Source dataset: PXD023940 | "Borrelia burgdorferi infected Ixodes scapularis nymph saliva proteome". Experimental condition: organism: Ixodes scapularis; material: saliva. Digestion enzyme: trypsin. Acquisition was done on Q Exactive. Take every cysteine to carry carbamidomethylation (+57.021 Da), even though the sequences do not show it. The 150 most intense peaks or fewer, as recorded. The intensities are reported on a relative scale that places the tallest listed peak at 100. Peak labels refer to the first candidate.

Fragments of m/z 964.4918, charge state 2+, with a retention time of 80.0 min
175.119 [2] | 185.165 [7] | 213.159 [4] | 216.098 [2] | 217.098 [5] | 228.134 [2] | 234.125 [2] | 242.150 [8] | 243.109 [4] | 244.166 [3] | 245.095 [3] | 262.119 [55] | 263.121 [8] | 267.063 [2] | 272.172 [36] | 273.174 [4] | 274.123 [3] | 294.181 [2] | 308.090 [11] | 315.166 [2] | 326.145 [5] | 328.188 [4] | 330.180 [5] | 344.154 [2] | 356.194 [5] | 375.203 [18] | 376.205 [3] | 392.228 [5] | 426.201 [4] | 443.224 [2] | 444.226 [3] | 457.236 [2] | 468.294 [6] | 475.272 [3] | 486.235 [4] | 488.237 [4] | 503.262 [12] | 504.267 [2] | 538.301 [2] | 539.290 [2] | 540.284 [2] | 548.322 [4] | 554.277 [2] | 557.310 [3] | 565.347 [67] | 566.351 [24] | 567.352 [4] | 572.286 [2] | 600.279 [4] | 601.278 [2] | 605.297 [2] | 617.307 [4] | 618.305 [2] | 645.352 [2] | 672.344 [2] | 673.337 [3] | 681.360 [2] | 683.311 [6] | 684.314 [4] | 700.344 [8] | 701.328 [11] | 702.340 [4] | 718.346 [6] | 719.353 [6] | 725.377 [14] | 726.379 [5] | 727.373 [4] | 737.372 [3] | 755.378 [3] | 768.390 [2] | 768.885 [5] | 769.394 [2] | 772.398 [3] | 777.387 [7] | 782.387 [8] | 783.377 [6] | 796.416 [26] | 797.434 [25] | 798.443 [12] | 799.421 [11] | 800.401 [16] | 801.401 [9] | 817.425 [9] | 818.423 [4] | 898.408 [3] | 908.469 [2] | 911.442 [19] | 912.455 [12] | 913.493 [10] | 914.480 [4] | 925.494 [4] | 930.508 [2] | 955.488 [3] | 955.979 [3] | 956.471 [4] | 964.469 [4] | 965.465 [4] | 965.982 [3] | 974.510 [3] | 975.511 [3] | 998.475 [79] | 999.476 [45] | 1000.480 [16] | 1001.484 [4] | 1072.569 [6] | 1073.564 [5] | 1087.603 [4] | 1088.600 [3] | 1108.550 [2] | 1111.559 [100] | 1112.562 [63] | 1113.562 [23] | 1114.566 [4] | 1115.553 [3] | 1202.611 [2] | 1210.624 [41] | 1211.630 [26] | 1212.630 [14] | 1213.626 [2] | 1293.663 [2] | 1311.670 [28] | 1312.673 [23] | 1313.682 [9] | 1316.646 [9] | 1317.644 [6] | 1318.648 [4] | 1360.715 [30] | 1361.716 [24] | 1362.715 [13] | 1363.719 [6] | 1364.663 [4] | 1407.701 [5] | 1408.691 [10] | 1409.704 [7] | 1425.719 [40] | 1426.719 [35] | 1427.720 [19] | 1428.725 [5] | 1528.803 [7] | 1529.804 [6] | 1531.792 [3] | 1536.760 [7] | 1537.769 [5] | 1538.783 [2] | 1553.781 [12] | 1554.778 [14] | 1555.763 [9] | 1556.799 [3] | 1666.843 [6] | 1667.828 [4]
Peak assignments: 175.119 [y1] | 185.165 [VI-CO internal] | 213.159 [VI internal] | 216.098 [NT internal] | 228.134 [NI internal] | 234.125 [a2] | 242.150 [IQ internal] | 243.109 [QN internal] | 245.095 [b2-NH3] | 262.119 [b2] | 263.121 [b2 M+1] | 272.172 [y2] | 273.174 [y2 M+1] | 294.181 [PPV internal] | 315.166 [NTV internal] | 326.145 [QNT-H2O internal] | 344.154 [QNT internal] | 356.194 [NIQ internal] | 375.203 [b3] | 376.205 [b3 M+1] | 443.224 [QNTV internal] | 468.294 [y4] | 486.235 [b4-NH3] | 503.262 [b4] | 504.267 [b4 M+1] | 548.322 [y5-NH3] | 565.347 [y5] | 566.351 [y5 M+1] | 567.352 [y5 M+2] | 600.279 [b5-NH3] | 601.278 [b5-NH3 M+1] | 617.307 [b5] | 618.305 [b5 M+1] | 700.344 [b6-H2O] | 701.328 [b6-NH3] | 718.346 [b6] | 719.353 [b6 M+1] | 725.377 [y6] | 726.379 [y6 M+1] | 768.390 [y14-H2O 2+] | 768.885 [y14-NH3 2+] | 769.394 [y14-NH3 2+ M+1] | 777.387 [y14 2+] | 796.416 [y7] | 800.401 [b7-NH3] | 801.401 [b7-NH3 M+1] | 817.425 [b7] | 818.423 [b7 M+1] | 911.442 [y8] | 930.508 [b8] | 955.488 [parent-H2O 2+] | 998.475 [y9] | 999.476 [y9 M+1] | 1000.480 [y9 M+2] | 1001.484 [y9 M+3] | 1111.559 [y10] | 1112.562 [y10 M+1] | 1113.562 [y10 M+2] | 1114.566 [y10 M+3] | 1210.624 [y11] | 1211.630 [y11 M+1] | 1212.630 [y11 M+2] | 1213.626 [y11 M+3] | 1293.663 [y12-H2O] | 1311.670 [y12] | 1312.673 [y12 M+1] | 1313.682 [y12 M+2] | 1407.701 [y13-H2O] | 1408.691 [y13-NH3] | 1409.704 [y13-NH3 M+1] | 1425.719 [y13] | 1426.719 [y13 M+1] | 1427.720 [y13 M+2] | 1428.725 [y13 M+3] | 1536.760 [y14-NH3] | 1537.769 [y14-NH3 M+1] | 1538.783 [y14-NH3 M+2] | 1553.781 [y14] | 1554.778 [y14 M+1]
First choice: FNIQNTVISDACPPVPR, confident
Backbone bonds with an ion: 14 of 16
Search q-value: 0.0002
Order not shown by the fragments: F1-N2, P14-V15